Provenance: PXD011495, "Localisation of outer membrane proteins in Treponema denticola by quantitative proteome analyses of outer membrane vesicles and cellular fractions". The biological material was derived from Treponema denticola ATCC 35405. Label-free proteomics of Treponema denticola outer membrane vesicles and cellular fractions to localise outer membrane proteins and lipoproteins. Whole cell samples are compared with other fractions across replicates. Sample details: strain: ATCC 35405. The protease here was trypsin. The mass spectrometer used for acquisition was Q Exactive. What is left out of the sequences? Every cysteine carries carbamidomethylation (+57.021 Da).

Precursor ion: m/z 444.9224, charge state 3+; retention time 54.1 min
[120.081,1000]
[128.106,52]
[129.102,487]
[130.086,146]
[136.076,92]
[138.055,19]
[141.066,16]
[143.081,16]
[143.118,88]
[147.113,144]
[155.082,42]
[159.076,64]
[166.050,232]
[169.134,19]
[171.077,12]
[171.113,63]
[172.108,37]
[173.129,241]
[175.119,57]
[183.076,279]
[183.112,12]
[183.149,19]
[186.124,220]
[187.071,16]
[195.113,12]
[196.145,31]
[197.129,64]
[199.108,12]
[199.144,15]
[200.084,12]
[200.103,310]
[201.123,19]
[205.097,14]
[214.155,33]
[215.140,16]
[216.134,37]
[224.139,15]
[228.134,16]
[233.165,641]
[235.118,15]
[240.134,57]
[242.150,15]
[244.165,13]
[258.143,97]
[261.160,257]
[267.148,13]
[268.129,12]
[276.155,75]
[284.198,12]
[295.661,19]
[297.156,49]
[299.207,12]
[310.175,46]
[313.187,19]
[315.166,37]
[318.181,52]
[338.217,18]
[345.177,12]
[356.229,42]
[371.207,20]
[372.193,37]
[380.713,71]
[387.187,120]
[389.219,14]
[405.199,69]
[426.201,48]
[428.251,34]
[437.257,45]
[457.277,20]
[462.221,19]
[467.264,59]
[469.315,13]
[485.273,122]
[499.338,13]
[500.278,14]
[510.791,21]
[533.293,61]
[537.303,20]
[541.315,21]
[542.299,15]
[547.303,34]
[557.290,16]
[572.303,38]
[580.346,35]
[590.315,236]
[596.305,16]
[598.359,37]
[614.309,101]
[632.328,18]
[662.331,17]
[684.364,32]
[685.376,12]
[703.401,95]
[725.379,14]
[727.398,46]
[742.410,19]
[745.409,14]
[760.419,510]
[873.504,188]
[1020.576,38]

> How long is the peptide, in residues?
Length: 12 residues.

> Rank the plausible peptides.
#1 AQLFIGLGKEEK, probability 0.99

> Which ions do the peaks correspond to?
147.113 y1 +K
276.155 y2 +E
405.199 y3 +E
533.293 y4 +K
267.148 y4(2+)
590.315 y5 +G
295.661 y5(2+)
703.401 y6 +L
760.419 y7 +G
380.713 y7(2+)
873.504 y8 +I
437.257 y8(2+)
1020.576 y9 +F
510.791 y9(2+)
200.103 b2 +AQ
313.187 b3 +L
129.102 y1-H2O
130.086 y1-NH3
258.143 y2-H2O
387.187 y3-H2O
572.303 y5-H2O
742.410 y7-H2O
428.251 y8-H2O(2+)
183.076 b2-NH3
172.108 a2
143.118 IG-CO internal
171.113 IG internal
186.124 GK internal
214.155 QL-CO internal
228.134 GLG internal
233.165 LF-CO internal
242.150 QL internal
261.160 LF internal
284.198 IGL internal
297.156 GKE-H2O internal
299.207 LGK internal
315.166 GKE internal
318.181 FIG internal
356.229 GLGK internal
389.219 QLF internal
120.081 imm F

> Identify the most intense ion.
The ion at m/z 120.081 is imm F, corresponding to the immonium ion of phenylalanine.